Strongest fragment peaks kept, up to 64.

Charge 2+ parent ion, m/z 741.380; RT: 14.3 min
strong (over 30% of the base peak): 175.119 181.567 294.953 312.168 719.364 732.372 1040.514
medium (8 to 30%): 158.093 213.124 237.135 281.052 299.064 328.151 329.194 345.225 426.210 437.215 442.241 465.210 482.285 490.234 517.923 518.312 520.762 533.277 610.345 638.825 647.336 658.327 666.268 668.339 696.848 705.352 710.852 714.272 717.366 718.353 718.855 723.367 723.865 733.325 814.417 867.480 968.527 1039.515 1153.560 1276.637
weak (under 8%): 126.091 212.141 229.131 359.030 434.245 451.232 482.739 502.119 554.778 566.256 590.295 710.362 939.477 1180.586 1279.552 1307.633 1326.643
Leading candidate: STPRPEGVNTNPGR (0.99)
Calculated mass: 1480.7383 Da; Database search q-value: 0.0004; Protein: Protein ARG5,6, mitochondrial (ARG5,6, Q01217)
Labelled peaks: y(1) +R 175.12; y(3) +PG 329.19; y(6) +NTN 658.33; y(8) +GV 814.42; y(10) +PE 1040.51; y(10)++ 520.76; y(12)++ +PR 647.34; b(4) 442.24; b(6) +PE 668.34; b(10) 1039.52; b(11) +N 1153.56; b(13) +PG 1307.63; y(1)-NH3 158.09; y(3)-NH3 312.17; y(4)-NH3 426.21; y(11)-NH3++ 590.30; y(12)-NH3 1276.64; y(12)-NH3++ 638.83; p-H2O++ 732.37

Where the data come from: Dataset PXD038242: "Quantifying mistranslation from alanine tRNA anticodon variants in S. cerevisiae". This one is from Saccharomyces cerevisiae. The study measures how much alanine is wrongly incorporated into yeast proteins when cells express one of 57 alanine tRNAs with altered anticodons. Each strain carries a single-copy plasmid with one tRNA variant under doxycycline induction, and the proteome is analysed by LC-MS/MS to detect substitutions of the codon-specified amino acid by alanine. Experimental condition: material: cells; medium: medium lacking leucine and uracil. Digestion: trypsin. How were the spectra acquired? On Orbitrap Eclipse, using HCD.